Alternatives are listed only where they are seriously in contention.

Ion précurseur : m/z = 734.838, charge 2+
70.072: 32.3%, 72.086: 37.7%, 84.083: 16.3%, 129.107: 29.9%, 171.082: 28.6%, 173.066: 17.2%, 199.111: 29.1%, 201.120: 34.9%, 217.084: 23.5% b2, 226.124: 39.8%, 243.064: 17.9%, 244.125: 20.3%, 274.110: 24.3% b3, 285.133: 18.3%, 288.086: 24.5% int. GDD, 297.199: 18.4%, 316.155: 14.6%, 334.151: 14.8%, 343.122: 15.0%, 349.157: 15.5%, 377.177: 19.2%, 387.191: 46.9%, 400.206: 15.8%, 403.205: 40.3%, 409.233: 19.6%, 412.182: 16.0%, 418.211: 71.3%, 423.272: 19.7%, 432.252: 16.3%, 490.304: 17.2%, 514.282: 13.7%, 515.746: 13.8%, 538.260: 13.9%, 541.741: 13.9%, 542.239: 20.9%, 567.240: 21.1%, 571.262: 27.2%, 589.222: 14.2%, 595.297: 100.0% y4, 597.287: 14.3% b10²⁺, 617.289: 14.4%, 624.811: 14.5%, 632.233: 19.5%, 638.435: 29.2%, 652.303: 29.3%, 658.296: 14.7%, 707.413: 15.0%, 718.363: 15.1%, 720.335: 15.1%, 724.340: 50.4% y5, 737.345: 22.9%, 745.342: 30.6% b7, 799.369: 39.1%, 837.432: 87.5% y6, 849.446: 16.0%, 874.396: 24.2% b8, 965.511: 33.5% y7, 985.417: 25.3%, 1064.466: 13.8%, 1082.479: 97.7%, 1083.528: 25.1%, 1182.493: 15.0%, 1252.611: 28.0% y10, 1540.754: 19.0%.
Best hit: SEGDDKIEYRAW
Confidence: fairly confident, 90%
Next best: none found
Backbone bonds with an ion: 7 of 11 | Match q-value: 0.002 | From protein: rRNA 2'-O-methyltransferase fibrillarin (FBL, P22087) | Species: Homo sapiens | Residues the ladder does not order: S1-E2, Y9-R10, A11-W12

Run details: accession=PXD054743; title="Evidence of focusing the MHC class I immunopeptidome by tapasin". The sample was prepared from Homo sapiens. Recorded for this sample: strain: LCL 721.220; material: B-lymphoblast cell line; genotype: HLA-B*44:05 with tapasin; extract: MHC class I immunoaffinity purified peptides, acid eluted; fraction: 6. The peptides went into the measurement without being digested by a protease. Measurements were performed with TripleTOF 5600 as the instrument.